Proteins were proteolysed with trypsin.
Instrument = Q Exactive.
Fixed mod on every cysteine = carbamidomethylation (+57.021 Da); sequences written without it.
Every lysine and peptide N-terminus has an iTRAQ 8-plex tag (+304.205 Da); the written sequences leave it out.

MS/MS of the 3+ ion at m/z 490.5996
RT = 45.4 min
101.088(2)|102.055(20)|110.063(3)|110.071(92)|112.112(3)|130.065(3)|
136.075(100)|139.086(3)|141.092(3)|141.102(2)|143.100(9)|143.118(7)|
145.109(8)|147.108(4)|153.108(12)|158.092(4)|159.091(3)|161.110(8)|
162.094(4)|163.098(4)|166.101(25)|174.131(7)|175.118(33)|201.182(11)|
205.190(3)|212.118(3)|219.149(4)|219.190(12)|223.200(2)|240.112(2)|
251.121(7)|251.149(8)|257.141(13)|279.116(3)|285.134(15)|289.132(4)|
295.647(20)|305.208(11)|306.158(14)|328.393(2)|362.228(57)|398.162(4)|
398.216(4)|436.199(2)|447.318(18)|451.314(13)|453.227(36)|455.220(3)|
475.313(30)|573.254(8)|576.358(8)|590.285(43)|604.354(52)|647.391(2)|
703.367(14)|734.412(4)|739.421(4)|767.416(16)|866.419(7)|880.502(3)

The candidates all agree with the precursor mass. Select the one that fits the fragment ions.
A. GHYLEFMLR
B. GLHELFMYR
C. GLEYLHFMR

Answer C: GLEYLHFMR.

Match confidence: high
Labelled peaks: 102.055 imm E | 110.071 imm H | 136.075 imm Y | 158.092 y1-NH3+ | 175.118 y1+ | 251.121 int. FM-CO | 251.149 int. LH | 279.116 int. FM | 285.134 int. HF | 289.132 y2-NH3+ | 295.647 y4++ | 305.208 tag ion | 306.158 y2+ | 362.228 b1+ | 398.216 int. LHF | 436.199 y3-NH3+ | 447.318 a2+ | 453.227 y3+ | 475.313 b2+ | 573.254 y4-NH3+ | 576.358 a3+ | 590.285 y4+ | 604.354 b3+ | 703.367 y5+ | 739.421 a4+ | 767.416 b4+ | 866.419 y6+ | 880.502 b5+